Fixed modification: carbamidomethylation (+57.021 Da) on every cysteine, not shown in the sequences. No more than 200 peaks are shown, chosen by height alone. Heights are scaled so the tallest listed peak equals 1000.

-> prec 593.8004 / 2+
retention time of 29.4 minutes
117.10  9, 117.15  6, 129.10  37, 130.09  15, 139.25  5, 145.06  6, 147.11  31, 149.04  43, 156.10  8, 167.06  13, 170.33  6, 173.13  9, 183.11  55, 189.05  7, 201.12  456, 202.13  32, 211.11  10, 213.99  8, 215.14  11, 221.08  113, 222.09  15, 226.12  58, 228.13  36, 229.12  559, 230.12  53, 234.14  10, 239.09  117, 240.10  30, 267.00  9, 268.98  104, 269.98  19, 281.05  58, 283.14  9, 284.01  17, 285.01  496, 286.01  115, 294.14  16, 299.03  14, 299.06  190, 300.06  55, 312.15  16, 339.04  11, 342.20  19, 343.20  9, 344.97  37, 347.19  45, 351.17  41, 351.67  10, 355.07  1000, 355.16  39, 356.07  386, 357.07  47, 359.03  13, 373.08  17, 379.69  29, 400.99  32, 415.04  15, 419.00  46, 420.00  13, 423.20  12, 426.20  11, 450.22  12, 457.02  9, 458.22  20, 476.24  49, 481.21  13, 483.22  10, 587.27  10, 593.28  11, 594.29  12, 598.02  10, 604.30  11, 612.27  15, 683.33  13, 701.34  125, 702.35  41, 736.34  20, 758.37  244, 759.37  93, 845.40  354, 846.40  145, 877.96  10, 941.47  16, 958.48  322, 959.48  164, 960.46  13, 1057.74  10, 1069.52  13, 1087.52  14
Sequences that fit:
1. VQ[Deamidated]LSGPQEAEK (99%)
PTMs: deamidation on Q2
Formula: C50H83N13O20
Mass error: -1.3 ppm
Matched intensity: 48%
From protein: COP9 signalosome complex subunit 3 (COPS3, Q9UNS2)
Residues whose order the peaks leave open: A9-E10
Labelled peaks:
| m/z | ion |
|---|---|
| 129.10 | y1-H2O |
| 130.09 | y1-NH3 |
| 145.06 | internal SG |
| 147.11 | y1 |
| 201.12 | a2 |
| 202.13 | a2 M+1 |
| 211.11 | b2-H2O |
| 226.12 | internal PQ |
| 229.12 | b2 |
| 230.12 | b2 M+1 |
| 283.14 | internal GPQ |
| 342.20 | b3 |
| 343.20 | b3 M+1 |
| 347.19 | y3 |
| 351.17 | y6++ |
| 355.16 | internal PQE |
| 379.69 | y7++ |
| 423.20 | y8++ |
| 426.20 | internal PQEA |
| 458.22 | y4-H2O |
| 476.24 | y4 |
| 587.27 | y5-NH3 |
| 604.30 | y5 |
| 683.33 | y6-H2O |
| 701.34 | y6 |
| 702.35 | y6 M+1 |
| 758.37 | y7 |
| 759.37 | y7 M+1 |
| 845.40 | y8 |
| 846.40 | y8 M+1 |
| 958.48 | y9 |
| 959.48 | y9 M+1 |
| 1069.52 | y10-H2O |
| 1087.52 | y10 |

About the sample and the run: Taxon: Homo sapiens. Digestion: trypsin. The experiment used HCD for fragmentation.